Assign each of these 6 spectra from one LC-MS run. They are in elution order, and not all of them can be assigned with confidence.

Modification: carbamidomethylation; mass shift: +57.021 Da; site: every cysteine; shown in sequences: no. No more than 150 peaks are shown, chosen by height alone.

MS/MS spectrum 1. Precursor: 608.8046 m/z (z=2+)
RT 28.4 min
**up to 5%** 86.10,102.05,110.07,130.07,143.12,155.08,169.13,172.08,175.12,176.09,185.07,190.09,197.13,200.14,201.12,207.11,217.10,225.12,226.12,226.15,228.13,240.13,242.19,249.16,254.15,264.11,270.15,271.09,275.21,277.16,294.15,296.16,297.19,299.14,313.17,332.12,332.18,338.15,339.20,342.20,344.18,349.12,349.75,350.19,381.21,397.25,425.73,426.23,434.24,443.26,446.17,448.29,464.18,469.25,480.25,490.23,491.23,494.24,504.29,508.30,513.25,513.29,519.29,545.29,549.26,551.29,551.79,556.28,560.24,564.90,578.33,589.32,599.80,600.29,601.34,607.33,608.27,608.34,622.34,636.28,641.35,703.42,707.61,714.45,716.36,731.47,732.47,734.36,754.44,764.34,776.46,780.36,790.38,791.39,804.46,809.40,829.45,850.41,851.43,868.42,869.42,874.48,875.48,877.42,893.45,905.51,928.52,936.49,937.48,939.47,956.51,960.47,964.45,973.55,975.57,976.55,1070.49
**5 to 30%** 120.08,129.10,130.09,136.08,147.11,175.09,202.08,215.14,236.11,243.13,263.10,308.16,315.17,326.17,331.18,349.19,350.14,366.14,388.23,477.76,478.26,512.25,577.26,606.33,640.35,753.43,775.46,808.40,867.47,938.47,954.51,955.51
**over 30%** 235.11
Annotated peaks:
86.10 L/I immonium
120.08 F immonium
129.10 y1-H2O
130.09 y1-NH3
136.08 Y immonium
147.11 y1
200.14 NL-CO internal
202.08 SN internal
228.13 NL internal
235.11 a2
236.11 a2 isotope
242.19 LK internal
263.10 b2
264.11 b2 isotope
315.17 SNL internal
331.18 y2-H2O
332.12 b3-H2O
332.18 y2-H2O isotope
338.15 YW[+15.9949]-CO internal
349.19 y2
350.14 b3
350.19 y2 isotope
366.14 YW[+15.9949] internal
425.73 y6-NH3^2+
434.24 y6^2+
443.26 SNLK internal
446.17 b4-H2O
464.18 b4
477.76 y7^2+
478.26 y7^2+ isotope
494.24 y3-H2O
512.25 y3
513.25 y3 isotope
519.29 NLKY internal
549.26 a5
551.29 y8^2+
551.79 y8^2+ isotope
577.26 b5
599.80 prec-H2O^2+
600.29 prec-NH3^2+
607.33 LKYW[+15.9949] internal
622.34 y4-H2O
640.35 y4
641.35 y4 isotope
753.43 y5
754.44 y5 isotope
850.41 b7-H2O
867.47 y6
868.42 b7
869.42 b7 isotope
936.49 y7-H2O
937.48 y7-NH3
954.51 y7
955.51 y7 isotope
956.51 y7 2nd isotope
1070.49 b8
Peptide: DFSNLKYW[+15.9949]K, 90%
Elemental formula: C58H81N13O16 | Monoisotopic mass: 1215.5924 Da

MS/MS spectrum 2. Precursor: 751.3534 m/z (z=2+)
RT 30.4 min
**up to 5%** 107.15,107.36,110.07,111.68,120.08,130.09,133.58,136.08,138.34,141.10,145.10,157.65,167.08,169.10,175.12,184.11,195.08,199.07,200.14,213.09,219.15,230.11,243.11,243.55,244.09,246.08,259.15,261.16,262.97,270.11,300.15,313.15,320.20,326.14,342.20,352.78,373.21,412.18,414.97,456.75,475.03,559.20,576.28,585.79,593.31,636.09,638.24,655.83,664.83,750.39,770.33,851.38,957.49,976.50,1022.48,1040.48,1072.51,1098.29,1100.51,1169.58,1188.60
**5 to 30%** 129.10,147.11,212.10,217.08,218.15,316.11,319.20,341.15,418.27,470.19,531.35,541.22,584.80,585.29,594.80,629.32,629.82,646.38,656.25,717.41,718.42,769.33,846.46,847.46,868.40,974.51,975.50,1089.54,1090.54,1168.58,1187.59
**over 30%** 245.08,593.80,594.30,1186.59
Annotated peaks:
129.10 y1-H2O
130.09 y1-NH3
141.10 AP-CO internal
147.11 y1
169.10 AP internal
184.11 PN-CO internal
200.14 y2-H2O
212.10 PN internal
217.08 a2
218.15 y2
219.15 y2 isotope
244.09 NQ[+0.9840] internal
245.08 b2
246.08 b2 isotope
300.15 ADI internal
316.11 b3
319.20 y3
320.20 y3 isotope
341.15 PNQ[+0.9840] internal
412.18 EAPN internal
418.27 y4
470.19 PNQ[+0.9840]E internal
531.35 y5
541.22 PNQ[+0.9840]EA internal
584.80 y11-H2O^2+
585.29 y11-NH3^2+
585.79 y11-NH3^2+ isotope
593.80 y11^2+
594.30 y11^2+ isotope
594.80 y11^2+ 2nd isotope
629.32 y12^2+
629.82 y12^2+ isotope
638.24 b6-H2O
646.38 y6
656.25 b6
717.41 y7
718.42 y7 isotope
846.46 y8
847.46 y8 isotope
957.49 y9-H2O
975.50 y9
976.50 y9 isotope
1072.51 y10-NH3
1089.54 y10
1090.54 y10 isotope
1168.58 y11-H2O
1169.58 y11-H2O isotope
1186.59 y11
1187.59 y11 isotope
1188.60 y11 2nd isotope
Peptide: DEAPNQ[+0.9840]EADIVTAK, 55%; DEAPN[+0.9840]QEADIVTAK, 45%
The peaks do not settle the modification site.

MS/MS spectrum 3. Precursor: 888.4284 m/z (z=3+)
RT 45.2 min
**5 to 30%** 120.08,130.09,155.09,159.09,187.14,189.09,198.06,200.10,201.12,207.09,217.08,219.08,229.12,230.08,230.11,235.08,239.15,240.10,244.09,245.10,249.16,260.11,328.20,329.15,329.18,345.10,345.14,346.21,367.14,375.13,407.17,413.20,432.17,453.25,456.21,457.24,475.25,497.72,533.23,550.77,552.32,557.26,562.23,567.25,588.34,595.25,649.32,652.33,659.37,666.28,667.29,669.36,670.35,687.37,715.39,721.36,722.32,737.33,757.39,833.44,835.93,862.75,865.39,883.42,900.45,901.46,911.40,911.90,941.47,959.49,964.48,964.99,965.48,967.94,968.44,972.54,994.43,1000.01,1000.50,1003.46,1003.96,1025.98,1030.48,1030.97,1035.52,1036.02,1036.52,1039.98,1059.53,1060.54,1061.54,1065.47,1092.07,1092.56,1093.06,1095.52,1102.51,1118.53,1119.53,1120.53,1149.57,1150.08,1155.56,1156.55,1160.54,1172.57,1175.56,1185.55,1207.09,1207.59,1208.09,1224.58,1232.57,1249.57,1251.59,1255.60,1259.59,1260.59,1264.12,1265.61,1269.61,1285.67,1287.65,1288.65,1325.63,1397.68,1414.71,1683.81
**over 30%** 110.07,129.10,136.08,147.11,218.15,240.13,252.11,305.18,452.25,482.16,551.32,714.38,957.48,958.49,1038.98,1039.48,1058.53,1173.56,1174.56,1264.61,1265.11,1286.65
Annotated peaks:
120.08 b2-H2O^2+
129.10 y1-H2O
130.09 y1-NH3
136.08 Y immonium
147.11 y1
159.09 W immonium
239.15 b2-H2O
240.13 b2-NH3
305.18 y3
345.14 TQD internal
375.13 QDM internal
407.17 GWY internal
432.17 STQD internal
452.25 y4
453.25 y4 isotope
456.21 b4-NH3
550.77 b10-H2O^2+
551.32 y5
552.32 y5 isotope
557.26 b5-NH3
659.37 a6
669.36 b6-H2O
670.35 b6-NH3
687.37 b6
714.38 y6
715.39 y6 isotope
757.39 b7-NH3
883.42 y7-NH3
900.45 y7
901.46 y7 isotope
957.48 y8
958.49 y8 isotope
959.49 y8 2nd isotope
1058.53 y9
1059.53 y9 isotope
1060.54 y9 2nd isotope
1061.54 y9 3rd isotope
1118.53 b10
1119.53 b10 isotope
1120.53 b10 2nd isotope
1155.56 y10-H2O
1156.55 y10-NH3
1160.54 y20^2+
1173.56 y10
1174.56 y10 isotope
1175.56 y10 2nd isotope
1232.57 b11-NH3
1249.57 b11
1259.59 y22-NH3^2+
1269.61 y11-NH3
1286.65 y11
1287.65 y11 isotope
1288.65 y11 2nd isotope
1397.68 y12-NH3
1414.71 y12
Peptide: QKSETISTQDMQLN[+0.9840]TGWYVFGTK, 98%
Elemental formula: C117H179N29O40S | Monoisotopic mass: 2662.2585 Da

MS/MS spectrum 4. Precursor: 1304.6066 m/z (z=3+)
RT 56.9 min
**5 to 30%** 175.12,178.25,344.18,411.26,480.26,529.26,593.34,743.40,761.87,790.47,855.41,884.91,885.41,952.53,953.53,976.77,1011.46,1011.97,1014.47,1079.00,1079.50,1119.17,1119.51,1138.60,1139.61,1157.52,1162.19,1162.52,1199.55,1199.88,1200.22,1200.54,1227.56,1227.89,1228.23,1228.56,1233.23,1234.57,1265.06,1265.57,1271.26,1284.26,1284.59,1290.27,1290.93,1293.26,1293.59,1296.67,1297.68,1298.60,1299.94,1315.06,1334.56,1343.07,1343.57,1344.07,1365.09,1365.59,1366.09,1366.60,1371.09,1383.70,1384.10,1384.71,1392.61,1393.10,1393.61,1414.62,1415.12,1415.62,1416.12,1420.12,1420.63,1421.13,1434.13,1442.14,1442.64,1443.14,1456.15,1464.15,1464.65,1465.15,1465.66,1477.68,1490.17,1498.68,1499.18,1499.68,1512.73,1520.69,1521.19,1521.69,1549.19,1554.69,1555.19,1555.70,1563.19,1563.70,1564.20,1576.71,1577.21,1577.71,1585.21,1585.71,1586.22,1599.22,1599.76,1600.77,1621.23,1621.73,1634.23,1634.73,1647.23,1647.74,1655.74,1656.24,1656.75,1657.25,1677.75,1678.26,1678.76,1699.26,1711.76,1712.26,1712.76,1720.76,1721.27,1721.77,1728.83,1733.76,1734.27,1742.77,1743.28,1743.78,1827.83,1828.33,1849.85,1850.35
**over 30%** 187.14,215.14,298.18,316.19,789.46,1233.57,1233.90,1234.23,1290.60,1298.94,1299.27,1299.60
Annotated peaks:
175.12 y1
187.14 a2
215.14 b2
298.18 b3-H2O
316.19 b3
344.18 TLE internal
411.26 b4-H2O
480.26 y4
593.34 y5
743.40 b7
789.46 y7
790.47 y7 isotope
855.41 b8-NH3
952.53 y8
953.53 y8 isotope
1138.60 y9
1139.61 y9 isotope
1199.55 y31^3+
1199.88 y31^3+ isotope
1200.22 y31^3+ 2nd isotope
1200.54 y31^3+ 3rd isotope
1233.23 y32^3+
1233.57 y32^3+ isotope
1233.90 y32^3+ 2nd isotope
1234.23 y32^3+ 3rd isotope
1296.67 y11
1297.68 y11 isotope
1298.60 prec-H2O^3+
1298.94 prec-NH3^3+
1299.27 prec-NH3^3+ isotope
1299.60 prec-NH3^3+ 2nd isotope
1299.94 prec-NH3^3+ 3rd isotope
1365.09 y23^2+
1365.59 y23^2+ isotope
1366.09 y23^2+ 2nd isotope
1366.60 y23^2+ 3rd isotope
1383.70 y12
1384.71 y12 isotope
1414.62 y24^2+
1415.12 y24^2+ isotope
1415.62 y24^2+ 2nd isotope
1416.12 y24^2+ 3rd isotope
1464.15 y25^2+
1464.65 y25^2+ isotope
1465.15 y25^2+ 2nd isotope
1465.66 y25^2+ 3rd isotope
1512.73 y13
1520.69 y26^2+
1521.19 y26^2+ isotope
1521.69 y26^2+ 2nd isotope
1576.71 y27-NH3^2+
1577.21 y27-NH3^2+ isotope
1577.71 y27-NH3^2+ 2nd isotope
1585.21 y27^2+
1585.71 y27^2+ isotope
1586.22 y27^2+ 2nd isotope
1599.76 y14
1677.75 y29^2+
1678.26 y29^2+ isotope
1678.76 y29^2+ 2nd isotope
1733.76 y30-NH3^2+
1734.27 y30-NH3^2+ isotope
Peptide: TITLENAEIVVTAENCPQYQSESGTWYPVIGTFR with a potassium ion in place of a proton (+37.956 Da); the site is not settled, 90%

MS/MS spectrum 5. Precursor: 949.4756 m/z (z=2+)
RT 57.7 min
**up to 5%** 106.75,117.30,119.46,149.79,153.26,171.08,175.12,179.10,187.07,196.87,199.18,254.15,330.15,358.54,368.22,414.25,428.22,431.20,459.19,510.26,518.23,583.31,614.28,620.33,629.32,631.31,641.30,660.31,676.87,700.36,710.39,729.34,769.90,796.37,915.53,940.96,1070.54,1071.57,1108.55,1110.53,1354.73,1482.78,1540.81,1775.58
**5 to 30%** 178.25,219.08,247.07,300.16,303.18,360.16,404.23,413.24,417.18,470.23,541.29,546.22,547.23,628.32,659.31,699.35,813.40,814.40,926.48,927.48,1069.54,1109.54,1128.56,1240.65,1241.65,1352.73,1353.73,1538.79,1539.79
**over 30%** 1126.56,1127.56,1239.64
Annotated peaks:
175.12 y1
187.07 GE internal
219.08 a2
247.07 b2
300.16 LGE internal
303.18 y3
360.16 b3
404.23 y4
413.24 LGEL internal
414.25 LGEL internal isotope
417.18 b4
431.20 MLGE internal
518.23 a5
541.29 y5
546.22 b5
547.23 b5 isotope
620.33 y12^2+
628.32 y6
629.32 y6 isotope
631.31 a6
641.30 b6-H2O
659.31 b6
660.31 b6 isotope
676.87 y13^2+
699.35 y7
700.36 y7 isotope
769.90 y15^2+
796.37 y8-NH3
813.40 y8
814.40 y8 isotope
926.48 y9
927.48 y9 isotope
940.96 prec-NH3^2+
1069.54 y10
1070.54 y10 isotope
1108.55 y11-H2O
1109.54 y11-NH3
1110.53 y11-NH3 isotope
1126.56 y11
1127.56 y11 isotope
1128.56 y11 2nd isotope
1239.64 y12
1240.65 y12 isotope
1241.65 y12 2nd isotope
1352.73 y13
1353.73 y13 isotope
1354.73 y13 2nd isotope
1538.79 y15
1539.79 y15 isotope
Peptide: DMLGELLGE[+14.0157]LNASHTGAR, 90%
Elemental formula: C79H132N24O28S | Monoisotopic mass: 1896.9364 Da

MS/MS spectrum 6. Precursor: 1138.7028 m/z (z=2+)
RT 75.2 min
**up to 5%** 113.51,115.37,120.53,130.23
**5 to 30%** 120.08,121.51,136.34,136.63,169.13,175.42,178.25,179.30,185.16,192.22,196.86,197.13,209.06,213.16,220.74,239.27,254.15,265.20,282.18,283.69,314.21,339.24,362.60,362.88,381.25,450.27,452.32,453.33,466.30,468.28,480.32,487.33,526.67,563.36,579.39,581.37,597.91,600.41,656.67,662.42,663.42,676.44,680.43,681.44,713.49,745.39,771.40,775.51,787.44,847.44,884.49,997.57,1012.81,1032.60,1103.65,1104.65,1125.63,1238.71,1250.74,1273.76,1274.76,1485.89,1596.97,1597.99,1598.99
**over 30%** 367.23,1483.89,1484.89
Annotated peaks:
120.08 F immonium
185.16 a2
213.16 b2
254.15 PVG internal
282.18 PIA internal
314.21 b3
367.23 PVGL internal
381.25 GLLP internal
480.32 PVGLL internal
487.33 y4
600.41 y5
662.42 b7-H2O
680.43 b7
681.44 b7 isotope
713.49 y6
775.51 b8-H2O
1032.60 y9
1103.65 y10
1104.65 y10 isotope
1273.76 y12
1274.76 y12 isotope
1483.89 y14
1484.89 y14 isotope
1485.89 y14 2nd isotope
1596.97 y15
Peptide: VLTPVGLLPIAVAGFDILQLVK, 90%
Elemental formula: C110H186N24O27 | Monoisotopic mass: 2275.3919 Da | Species: Prevotella intermedia

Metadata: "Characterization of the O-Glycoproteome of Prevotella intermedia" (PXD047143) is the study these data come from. The material is from Prevotella intermedia ATCC 25611 = DSM 20706. Enzyme used for proteolysis: trypsin. Analysis was carried out on Orbitrap Fusion Lumos.